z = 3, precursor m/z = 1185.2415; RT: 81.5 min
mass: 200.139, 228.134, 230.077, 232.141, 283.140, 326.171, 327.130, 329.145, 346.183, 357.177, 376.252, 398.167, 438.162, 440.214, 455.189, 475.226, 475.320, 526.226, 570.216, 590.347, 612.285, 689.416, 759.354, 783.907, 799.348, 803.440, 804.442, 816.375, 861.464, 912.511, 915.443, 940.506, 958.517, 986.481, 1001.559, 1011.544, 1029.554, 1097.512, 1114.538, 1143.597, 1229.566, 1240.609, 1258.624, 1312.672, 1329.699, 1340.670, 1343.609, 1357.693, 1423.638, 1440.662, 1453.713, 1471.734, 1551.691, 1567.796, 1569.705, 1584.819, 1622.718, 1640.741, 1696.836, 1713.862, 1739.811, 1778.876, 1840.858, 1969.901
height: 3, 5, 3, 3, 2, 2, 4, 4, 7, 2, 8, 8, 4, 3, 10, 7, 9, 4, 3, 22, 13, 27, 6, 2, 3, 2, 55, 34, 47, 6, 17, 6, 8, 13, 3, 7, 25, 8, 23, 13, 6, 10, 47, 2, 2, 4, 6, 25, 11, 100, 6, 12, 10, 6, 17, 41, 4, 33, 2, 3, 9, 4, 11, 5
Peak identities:
m/z 232.141: y2
m/z 346.183: y3
m/z 475.226: y4
m/z 612.285: y5
m/z 759.354: y6
m/z 816.375: y7
m/z 915.443: y8
m/z 986.481: y9
m/z 1114.538: y10
m/z 1229.566: y11
m/z 1343.609: y12
m/z 1440.662: y13
m/z 1569.705: y14
m/z 1640.741: y15
m/z 1739.811: y16
m/z 1840.858: y17
m/z 1969.901: y18
m/z 376.252: b1
m/z 475.320: b2
m/z 590.347: b3
m/z 689.416: b4
m/z 804.442: b5
m/z 861.464: b6
m/z 958.517: b7
m/z 1029.554: b8
m/z 1143.597: b9
m/z 1258.624: b10
m/z 1357.693: b11
m/z 1471.734: b12
m/z 1584.819: b13
m/z 1713.862: b14
m/z 799.348: y7-NH3
m/z 1097.512: y10-NH3
m/z 1423.638: y13-NH3
m/z 1551.691: y14-H2O
m/z 1622.718: y15-H2O
m/z 940.506: b7-H2O
m/z 1011.544: b8-H2O
m/z 1240.609: b10-H2O
m/z 1340.670: b11-NH3
m/z 1453.713: b12-H2O
m/z 1567.796: b13-NH3
m/z 1696.836: b14-NH3
m/z 1001.559: a8
m/z 1329.699: a11
m/z 200.139: int(NL-CO)
m/z 228.134: int(NL)
m/z 230.077: int(ND)
m/z 283.140: int(PAN)
m/z 327.130: int(PND)
m/z 329.145: int(NDV)
m/z 357.177: int(NLE)
m/z 398.167: int(PAND)
m/z 455.189: int(PNDQ)
m/z 526.226: int(PNDQA)
Best candidate: [TMTpro]-AVDVDGPANDVNLETVAEPNDQAVGFHENGR [99%]
PTMs: a TMTpro tag on the N-terminus
Elemental formula: C144[13C]7H234N42[15N]2O55
Cleavages seen: 29 of 30
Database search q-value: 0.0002
Source protein: non-specific serine/threonine protein kinase (Slk, A6JHQ8)
Protein's organism: Rattus norvegicus
Neutral mass: 3552.703 Da
Order not shown by the fragments: G30-R31

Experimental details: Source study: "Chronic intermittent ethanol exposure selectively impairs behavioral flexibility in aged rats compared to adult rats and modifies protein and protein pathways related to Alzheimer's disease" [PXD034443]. The sample under study is from Rattus norvegicus. For digestion, trypsin was used. The peptides were measured on Q Exactive HF.